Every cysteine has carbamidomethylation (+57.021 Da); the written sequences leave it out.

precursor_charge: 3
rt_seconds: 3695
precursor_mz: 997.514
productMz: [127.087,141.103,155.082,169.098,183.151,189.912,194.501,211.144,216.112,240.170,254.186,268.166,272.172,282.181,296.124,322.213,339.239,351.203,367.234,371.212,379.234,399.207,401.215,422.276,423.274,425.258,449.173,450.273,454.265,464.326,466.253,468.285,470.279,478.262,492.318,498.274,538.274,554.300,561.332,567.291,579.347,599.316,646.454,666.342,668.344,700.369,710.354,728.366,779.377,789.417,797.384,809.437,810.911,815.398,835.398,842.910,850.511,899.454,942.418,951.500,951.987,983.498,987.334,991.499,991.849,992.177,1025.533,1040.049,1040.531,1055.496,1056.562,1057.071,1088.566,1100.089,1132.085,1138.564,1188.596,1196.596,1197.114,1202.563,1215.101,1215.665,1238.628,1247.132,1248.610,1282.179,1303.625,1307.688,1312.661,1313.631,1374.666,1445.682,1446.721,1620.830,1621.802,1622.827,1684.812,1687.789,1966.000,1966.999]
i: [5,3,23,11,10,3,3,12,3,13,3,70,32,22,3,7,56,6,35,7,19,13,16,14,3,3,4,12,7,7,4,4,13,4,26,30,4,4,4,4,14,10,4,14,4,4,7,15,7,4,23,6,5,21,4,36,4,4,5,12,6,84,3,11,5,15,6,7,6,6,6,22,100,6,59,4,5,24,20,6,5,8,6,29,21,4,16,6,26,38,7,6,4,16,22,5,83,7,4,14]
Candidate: GPLVMTESPLPALPAAAATFLM(ox)EQHEPR, 0.99
PTMs: oxidation on M22; Elemental formula: C133H212N34O40S2; Monoisotopic mass: 2989.5042 Da; Matched intensity: 72%; Bond coverage: 19 of 27; Species: Homo sapiens; Observed mass: 2989.520 Da
Peak assignments:
- 272.17: y2 +PR
- 401.22: y3 +E
- 538.27: y4 +H
- 942.42: y7 +M(ox)EQ
- 1055.50: y8 +L
- 1202.56: y9 +F
- 1303.63: y10 +T
- 1445.68: y12 +AA
- 1684.81: y15 +PAA
- 842.91: y15(2+)
- 899.45: y16(2+) +L
- 1966.00: y18 +PA
- 983.50: y18(2+)
- 1040.05: y19(2+) +L
- 1088.57: y20(2+) +P
- 1132.09: y21(2+) +S
- 1196.60: y22(2+) +E
- 1247.13: y23(2+) +T
- 1312.66: y24(2+) +M
- 155.08: b2 +GP
- 268.17: b3 +L
- 367.23: b4 +V
- 498.27: b5 +M
- 599.32: b6 +T
- 728.37: b7 +E
- 815.40: b8 +S
- 1025.53: b10 +PL
- 1138.56: y9-CH4SO
- 810.91: y15-CH4SO(2+)
- 951.50: y18-CH4SO(2+)
- 1056.56: y20-CH4SO(2+)
- 1100.09: y21-CH4SO(2+)
- 1238.63: y23-NH3(2+)
- 710.35: b7-H2O
- 797.38: b8-H2O
- 127.09: a2
- 240.17: a3
- 339.24: a4
- 470.28: a5
- 700.37: a7
- 991.50: prec-H2O(3+)
- 141.10: internal PA-CO
- 169.10: internal PA
- 183.15: internal PL-CO
- 211.14: internal PL
- 282.18: internal LPA
- 379.23: internal PLPA
- 449.17: internal MTES
- 450.27: internal PALPA
- 492.32: internal PLPAL

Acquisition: Organism: Homo sapiens. Cleaved with trypsin. Which fragmentation method? HCD.